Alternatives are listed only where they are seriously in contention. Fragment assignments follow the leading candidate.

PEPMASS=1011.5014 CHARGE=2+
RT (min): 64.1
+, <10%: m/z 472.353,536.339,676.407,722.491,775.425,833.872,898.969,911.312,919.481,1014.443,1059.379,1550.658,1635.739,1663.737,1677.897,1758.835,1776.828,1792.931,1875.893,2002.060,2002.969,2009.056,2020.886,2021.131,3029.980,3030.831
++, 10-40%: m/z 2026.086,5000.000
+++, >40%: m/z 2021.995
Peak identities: 472.353: y4 | 722.491: y6 | 1677.897: y14 | 1792.931: y15 | 911.312: b8 | 1550.658: b13 | 1663.737: b14 | 1776.828: b15 | 1875.893: b16 | 1758.835: b15-H2O | 1635.739: a14 | 2021.995: precursor
Suggested sequence: NDDEGQDHFIEHILIVK
Est. probability: 90%
Modified residues: none | Monoisotopic mass: 2020.9854 Da | Mass error: +1.4 ppm | Matched intensity: 63% | Backbone bonds with an ion: 8 of 16 | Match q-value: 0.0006 | Observed mass: 2020.988 Da | Residues the ladder does not order: N1-D2, E4-H8, F9-E11, H12-I13

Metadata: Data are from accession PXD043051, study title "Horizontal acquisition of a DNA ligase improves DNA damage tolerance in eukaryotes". Taxonomy: Adineta vaga. The sample: material: whole animal soluble protein extract. Peptides were generated by digestion with trypsin. MS used: timsTOF Pro.